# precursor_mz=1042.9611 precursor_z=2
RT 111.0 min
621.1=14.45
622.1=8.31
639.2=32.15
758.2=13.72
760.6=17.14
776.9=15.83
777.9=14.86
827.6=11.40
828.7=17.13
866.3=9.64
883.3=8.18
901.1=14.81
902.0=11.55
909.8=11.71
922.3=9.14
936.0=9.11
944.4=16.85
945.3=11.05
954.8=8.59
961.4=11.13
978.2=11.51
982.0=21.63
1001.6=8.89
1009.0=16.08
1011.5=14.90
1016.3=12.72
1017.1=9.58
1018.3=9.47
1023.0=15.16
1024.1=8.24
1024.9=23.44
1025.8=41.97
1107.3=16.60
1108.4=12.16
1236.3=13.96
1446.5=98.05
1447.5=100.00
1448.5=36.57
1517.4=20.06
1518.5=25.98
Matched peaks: 758.2 y5, 944.4 y6 +W, 1107.3 y7 +Y, 1236.3 y8 +E, 1446.5 y10 +PL, 1517.4 y11 +A, 883.3 y13++ +FT, 639.2 b6, 978.2 b9 +PLE, 621.1 b6-H2O, 945.3 y6 isotope, 1108.4 y7 isotope, 1447.5 y10 isotope
Suggested sequence: FGDFTAPLEYWEFFC(+57.02)R
Estimated confidence: good
Close rivals: -
Modifications: carbamidomethylation on C15
Calculated mass: 2083.9138 Da
Precursor mass error: -3.0 ppm

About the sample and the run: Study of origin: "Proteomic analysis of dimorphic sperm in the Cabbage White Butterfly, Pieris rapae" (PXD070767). Sampled organism(s): Pieris rapae rapae. Proteolysis was carried out with trypsin. Precursors were fragmented using CID; instrument: Orbitrap Fusion Lumos. Low-resolution MS/MS; allow 0.5 m/z on fragment masses.